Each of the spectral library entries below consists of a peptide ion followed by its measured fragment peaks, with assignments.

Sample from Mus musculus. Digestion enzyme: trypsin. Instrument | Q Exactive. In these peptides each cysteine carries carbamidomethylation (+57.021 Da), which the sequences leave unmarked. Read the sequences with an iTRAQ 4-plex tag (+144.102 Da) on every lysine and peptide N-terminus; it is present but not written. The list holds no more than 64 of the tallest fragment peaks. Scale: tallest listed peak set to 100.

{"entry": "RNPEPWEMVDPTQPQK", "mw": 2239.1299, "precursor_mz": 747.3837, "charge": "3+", "peak_list": [[101.071, 4, "imm(Q)"], [104.053, 5, "imm(M)"], [110.071, 4], [130.065, 8], [145.108, 6, "tag ion"], [159.092, 5, "imm(W)"], [171.113, 4], [181.097, 5], [198.107, 5], [203.121, 3], [213.087, 3, "int(DP)"], [226.119, 4, "int(QP)"], [228.183, 3], [256.144, 7, "int(PW-CO)"], [258.667, 5, "y3++"], [284.140, 9, "int(PW)"], [291.215, 39, "y1+"], [296.124, 5], [307.180, 5], [309.155, 7, "int(PTQ-H2O)"], [313.691, 3], [321.178, 13, "b4++"], [327.166, 5, "int(PTQ)"], [339.202, 4], [369.704, 33, "b5++"], [378.247, 4], [387.259, 4, "a2+"], [398.226, 5, "b2-NH3+"], [401.263, 6, "y2-H2O+"], [402.246, 14, "y2-NH3+"], [413.182, 9, "int(EPW)"], [415.254, 9, "b2+"], [419.273, 12, "y2+"], [429.258, 4], [440.749, 5], [448.746, 17], [462.744, 14, "b6++"], [481.289, 4], [513.268, 8], [515.326, 4], [516.326, 100, "y3+"], [527.265, 48, "b7++"], [544.223, 3, "int(PWEM)"], [592.786, 13, "b8++"], [613.354, 12, "a4+"], [624.323, 11, "b4-NH3+"], [626.376, 6, "y4-H2O+"], [627.359, 19, "y4-NH3+"], [641.349, 32, "b4+"], [699.834, 7, "b10++"], [738.401, 5, "b5+"], [745.434, 5, "y5+"], [755.419, 4], [825.464, 3, "y6-NH3+"], [842.485, 23, "y6+"], [896.486, 10, "a6+"], [924.476, 11, "b6+"], [957.514, 4, "y7+"], [1025.529, 10, "a7+"], [1053.524, 27, "b7+"], [1156.568, 7, "a8+"], [1184.564, 8, "b8+"], [1255.642, 6], [1398.659, 12, "b10+"]]}
How sure: 0.99

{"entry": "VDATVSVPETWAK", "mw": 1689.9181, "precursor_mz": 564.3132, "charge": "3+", "peak_list": [[110.071, 9], [120.081, 5], [136.076, 8], [145.109, 14, "tag ion"], [159.092, 15, "imm(W)"], [169.097, 4], [175.119, 6], [199.108, 30, "int(PE-CO)"], [215.139, 5], [227.103, 37, "int(PE)"], [228.182, 4], [232.140, 3], [244.178, 8, "b1+"], [260.139, 5, "int(TW-CO)"], [266.157, 4, "y3-NH3++"], [280.159, 4], [284.124, 4], [288.134, 4, "int(TW)"], [291.215, 62, "y1+"], [294.157, 9], [310.140, 8, "int(PET-H2O)"], [328.150, 19, "int(PET)"], [344.680, 4], [350.193, 10], [358.678, 14], [359.204, 25, "b2+"], [360.247, 4], [362.252, 76, "y2+"], [378.246, 5], [402.247, 4, "a3+"], [415.220, 4], [429.235, 13, "y6-H2O++"], [430.242, 34, "b3+"], [438.241, 11, "y6++"], [450.247, 7], [454.279, 7], [459.269, 4], [487.263, 10], [503.295, 4, "a4+"], [513.279, 51, "b4-H2O+"], [515.293, 3], [531.289, 53, "b4+"], [531.807, 3], [548.332, 40, "y3+"], [574.347, 6], [584.356, 3], [586.329, 3], [587.304, 3], [602.364, 5, "a5+"], [612.347, 23, "b5-H2O+"], [627.305, 5], [630.359, 18, "b5+"], [648.377, 3], [649.379, 54, "y4+"], [681.369, 4], [697.377, 4], [698.377, 5], [699.379, 100, "b6-H2O+"], [717.391, 22, "b6+"], [760.411, 12, "y5-H2O+"], [778.422, 22, "y5+"], [798.449, 15, "b7-H2O+"], [857.464, 7, "y6-H2O+"], [875.475, 44, "y6+"]]}
How sure: 0.99

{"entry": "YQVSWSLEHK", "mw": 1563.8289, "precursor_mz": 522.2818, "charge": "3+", "peak_list": [[102.055, 6, "imm(E)"], [110.071, 39, "imm(H)"], [120.081, 5], [130.065, 43], [133.043, 4], [136.076, 16, "imm(Y)"], [145.108, 27, "tag ion"], [156.077, 6], [159.092, 56, "imm(W)"], [173.128, 11, "int(SL-CO)"], [175.119, 19], [179.093, 9], [181.097, 7], [187.087, 5], [200.139, 4], [201.124, 4, "int(SL)"], [207.087, 6], [214.641, 44, "y2++"], [221.103, 6], [228.182, 7], [245.153, 10], [249.098, 4, "int(EH-H2O)"], [267.108, 6, "int(EH)"], [270.156, 20, "y3-H2O++"], [272.171, 23], [274.119, 5, "int(SW)"], [279.162, 8, "y3++"], [291.214, 100, "y1+"], [292.129, 12], [292.178, 6], [301.198, 5], [308.172, 17, "b1+"], [311.669, 4], [335.704, 6, "y4++"], [338.182, 12], [379.220, 8, "y5++"], [410.263, 9, "y2-H2O+"], [428.273, 89, "y2+"], [436.231, 52, "b2+"], [499.273, 5], [507.305, 9, "a3+"], [535.300, 51, "b3+"], [539.306, 37, "y3-H2O+"], [546.281, 6], [557.316, 29, "y3+"], [564.289, 5], [592.266, 5], [604.321, 41, "b4-H2O+"], [622.332, 43, "b4+"], [633.314, 5], [670.401, 21, "y4+"], [724.321, 6], [739.425, 5, "y5-H2O+"], [748.375, 24], [757.433, 27, "y5+"], [766.385, 10], [790.400, 12, "b5-H2O+"], [808.414, 5, "b5+"], [877.432, 26, "b6-H2O+"], [895.441, 11, "b6+"], [899.468, 8], [943.514, 6, "y6+"], [1030.544, 10, "y7+"], [1129.607, 4, "y8+"]]}
How sure: 0.99

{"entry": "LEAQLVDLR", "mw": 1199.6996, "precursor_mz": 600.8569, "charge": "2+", "peak_list": [[102.055, 11, "imm(E)"], [110.071, 9], [120.081, 11], [129.066, 5], [136.076, 26], [145.109, 22, "tag ion"], [158.092, 11, "y1-NH3+"], [159.092, 7], [169.061, 6], [175.119, 36, "y1+"], [186.087, 13], [201.123, 4], [213.160, 5], [230.199, 6, "a1+"], [232.140, 44], [235.144, 5], [241.082, 7], [243.097, 14], [258.193, 9, "b1+"], [259.093, 4], [263.139, 5], [271.176, 8, "y2-NH3+"], [274.152, 6], [288.203, 100, "y2+"], [291.215, 26], [297.119, 12], [300.118, 10], [315.130, 12], [317.146, 5], [321.155, 11], [341.200, 4], [347.167, 7], [386.253, 4], [387.235, 10, "b2+"], [402.211, 5], [404.299, 6], [428.177, 7], [438.284, 4], [442.228, 4, "int(EAQL)"], [458.273, 14, "b3+"], [460.251, 11], [475.299, 4], [487.264, 7], [488.284, 4], [501.279, 11], [502.245, 5], [527.246, 5], [559.319, 11], [586.332, 27, "b4+"], [615.382, 4, "y5+"], [672.404, 20], [673.407, 27], [699.418, 11, "b5+"], [743.441, 4, "y6+"], [757.405, 4], [771.474, 9], [772.476, 16], [814.478, 16, "y7+"], [818.383, 4], [830.420, 4], [913.511, 11, "b7+"], [943.522, 22, "y8+"], [957.558, 7], [1056.607, 33]]}
How sure: 0.99

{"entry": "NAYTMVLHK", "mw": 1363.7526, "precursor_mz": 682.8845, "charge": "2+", "peak_list": [[110.071, 13, "imm(H)"], [133.043, 4], [136.076, 6, "imm(Y)"], [139.050, 5], [145.109, 32, "tag ion"], [158.092, 4], [175.119, 13], [178.064, 19], [178.212, 4], [228.182, 10], [230.059, 4], [246.156, 4], [247.129, 4], [259.152, 11, "b1+"], [273.168, 8], [291.215, 100, "y1+"], [301.097, 11], [301.199, 3], [317.158, 7], [321.069, 15], [330.189, 12, "b2+"], [351.189, 5], [362.252, 60], [365.186, 14], [392.105, 6], [410.193, 4], [428.274, 34, "y2+"], [465.257, 8, "a3+"], [493.254, 11, "b3+"], [501.280, 7], [522.282, 21], [541.358, 15, "y3+"], [550.274, 4], [556.266, 5], [572.294, 12], [574.290, 3], [576.290, 15, "b4-H2O+"], [591.305, 13], [594.300, 7, "b4+"], [618.352, 4], [636.308, 4], [640.428, 6, "y4+"], [650.341, 8], [664.304, 10], [665.287, 20], [670.362, 5], [678.319, 3], [701.367, 7], [707.330, 5, "b5-H2O+"], [725.341, 11, "b5+"], [729.367, 5], [771.467, 5, "y5+"], [799.405, 10], [824.409, 10, "b6+"], [872.521, 6, "y6+"], [914.437, 6], [937.494, 4, "b7+"], [1027.514, 9], [1035.577, 4, "y7+"], [1106.617, 4, "y8+"], [1138.557, 4], [1155.578, 10], [1220.669, 11], [1221.656, 4]]}
How sure: 0.99

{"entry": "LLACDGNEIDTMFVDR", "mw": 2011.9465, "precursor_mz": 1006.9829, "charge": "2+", "peak_list": [[112.087, 7, "imm(R-NH3)"], [120.081, 9, "imm(F)"], [133.043, 7, "imm(C(cam))"], [136.076, 7], [145.108, 53, "tag ion"], [145.114, 7], [158.092, 14, "y1-NH3+"], [175.119, 100, "y1+"], [178.211, 16], [181.793, 4], [185.127, 5, "int(LA)"], [199.107, 4], [212.103, 4], [219.149, 5], [230.198, 26, "a1+"], [244.178, 5], [258.193, 52, "b1+"], [260.136, 6], [273.119, 15, "y2-NH3+"], [276.064, 6, "int(CD)"], [282.385, 4], [288.202, 5], [290.146, 6, "y2+"], [291.215, 15], [292.612, 5], [327.304, 4], [328.596, 4], [330.111, 5], [330.164, 6, "int(IDT)"], [331.204, 6], [343.282, 7, "a2+"], [371.277, 32, "b2+"], [373.191, 5], [389.214, 8, "y3+"], [402.248, 10], [406.241, 6], [430.242, 13], [442.314, 36, "b3+"], [447.127, 5, "int(CDGN)"], [511.337, 9], [536.281, 8, "y4+"], [574.351, 5], [577.173, 6], [593.302, 6], [668.325, 7], [717.375, 10, "b5+"], [722.347, 14], [724.344, 8], [768.373, 57, "y6+"], [867.383, 7], [883.393, 10, "y7+"], [889.440, 6], [959.461, 5], [978.485, 5], [996.487, 7, "y8+"], [997.493, 7, "y8+ isotope"], [1017.482, 9, "b8+"], [1126.528, 5], [1189.226, 5], [1296.587, 20, "y11+"], [1297.591, 37], [1643.669, 9], [1786.414, 5], [1869.858, 6]]}
How sure: 0.99